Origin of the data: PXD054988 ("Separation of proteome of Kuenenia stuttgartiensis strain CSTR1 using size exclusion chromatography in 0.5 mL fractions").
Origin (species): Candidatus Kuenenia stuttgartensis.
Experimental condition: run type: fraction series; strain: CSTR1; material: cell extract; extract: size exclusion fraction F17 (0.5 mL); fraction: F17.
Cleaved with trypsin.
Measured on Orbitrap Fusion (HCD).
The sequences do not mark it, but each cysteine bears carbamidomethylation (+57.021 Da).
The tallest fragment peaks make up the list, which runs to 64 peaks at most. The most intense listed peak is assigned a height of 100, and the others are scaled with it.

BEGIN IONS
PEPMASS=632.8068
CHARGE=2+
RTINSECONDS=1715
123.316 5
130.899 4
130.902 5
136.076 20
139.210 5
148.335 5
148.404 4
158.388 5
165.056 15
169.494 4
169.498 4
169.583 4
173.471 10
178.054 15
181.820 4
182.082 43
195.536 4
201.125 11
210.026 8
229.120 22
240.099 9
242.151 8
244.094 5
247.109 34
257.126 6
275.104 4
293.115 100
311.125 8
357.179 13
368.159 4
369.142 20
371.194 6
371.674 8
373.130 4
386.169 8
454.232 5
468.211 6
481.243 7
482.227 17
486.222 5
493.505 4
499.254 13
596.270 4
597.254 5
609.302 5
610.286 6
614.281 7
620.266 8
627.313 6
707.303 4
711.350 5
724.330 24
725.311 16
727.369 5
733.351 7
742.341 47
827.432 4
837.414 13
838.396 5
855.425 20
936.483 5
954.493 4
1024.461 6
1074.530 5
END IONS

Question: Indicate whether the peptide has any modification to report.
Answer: No modifications to list.

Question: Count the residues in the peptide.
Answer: Its length is 10 residues.

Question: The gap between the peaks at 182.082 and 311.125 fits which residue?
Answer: The gap amounts to 129.043; the matching residue is glutamate (E) at residue mass 129.043.

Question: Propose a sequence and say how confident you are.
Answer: QQELQDLVEY
Estimated confidence: confident
Alternatives: none found

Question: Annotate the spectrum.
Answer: 136.08 = imm. Y, 182.08 = y1+, 201.13 = int. DL-CO, 229.12 = int. DL, 240.10 = b2-NH3+, 242.15 = int. LQ, 244.09 = int. QD, 257.13 = b2+, 293.12 = y2-H2O+, 311.13 = y2+, 357.18 = int. LQD, 368.16 = b3-H2O+, 369.14 = b3-NH3+, 371.19 = int. QEL, 386.17 = b3+, 481.24 = b4-H2O+, 482.23 = b4-NH3+, 486.22 = int. ELQD, 499.25 = b4+, 609.30 = b5-H2O+, 610.29 = b5-NH3+, 627.31 = b5+, 724.33 = b6-H2O+, 725.31 = b6-NH3+, 742.34 = b6+, 827.43 = a7+, 837.41 = b7-H2O+, 838.40 = b7-NH3+, 855.43 = b7+, 936.48 = b8-H2O+, 954.49 = b8+

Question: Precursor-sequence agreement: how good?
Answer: Referenced to the computed m/z of 632.8064, the error is +0.6 ppm.